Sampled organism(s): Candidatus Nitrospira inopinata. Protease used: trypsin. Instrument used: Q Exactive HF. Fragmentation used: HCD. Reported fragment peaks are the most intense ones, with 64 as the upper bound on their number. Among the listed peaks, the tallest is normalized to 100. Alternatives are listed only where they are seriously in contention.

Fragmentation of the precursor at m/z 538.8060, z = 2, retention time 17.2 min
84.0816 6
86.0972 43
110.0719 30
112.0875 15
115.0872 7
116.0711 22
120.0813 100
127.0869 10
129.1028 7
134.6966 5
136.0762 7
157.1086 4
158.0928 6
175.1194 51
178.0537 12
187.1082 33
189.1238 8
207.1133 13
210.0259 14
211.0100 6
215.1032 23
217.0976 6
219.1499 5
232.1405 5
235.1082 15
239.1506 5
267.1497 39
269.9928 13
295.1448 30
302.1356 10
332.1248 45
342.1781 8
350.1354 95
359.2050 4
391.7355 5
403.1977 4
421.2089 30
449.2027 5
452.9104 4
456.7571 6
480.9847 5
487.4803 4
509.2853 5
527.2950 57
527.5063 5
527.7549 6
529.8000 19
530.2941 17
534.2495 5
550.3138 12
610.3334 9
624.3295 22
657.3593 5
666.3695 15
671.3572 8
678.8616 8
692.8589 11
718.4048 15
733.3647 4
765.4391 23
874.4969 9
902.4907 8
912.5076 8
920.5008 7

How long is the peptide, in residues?
Length: 9 residues.

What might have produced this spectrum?
FFVRPAPSR
Confidence in the match: 0.85
Close rivals: none of these (prob. 0.15)

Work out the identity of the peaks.
175.1194 = y1 | 359.2050 = y3 | 527.2950 = y5 | 391.7355 = y7++ | 295.1448 = b2 | 550.3138 = b4 | 718.4048 = b6 | 902.4907 = b8 | 157.1086 = y1-H2O | 158.0928 = y1-NH3 | 342.1781 = y3-NH3 | 207.1133 = y4-NH3++ | 509.2853 = y5-H2O | 666.3695 = y6-NH3 | 765.4391 = y7-NH3 | 912.5076 = y8-NH3 | 456.7571 = y8-NH3++ | 267.1497 = a2 | 874.4969 = a8 | 529.8000 = precursor-H2O++ | 530.2941 = precursor-NH3++ | 112.0875 = imm. R-NH3 | 120.0813 = imm. F

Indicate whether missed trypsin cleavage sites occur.
It has none.

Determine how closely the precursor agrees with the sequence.
Taking 538.8036 as the calculated m/z, the error equals +4.4 ppm.

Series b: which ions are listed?
b2, b4, b6 and b8.

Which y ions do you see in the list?
y1, y3, y5 and y7.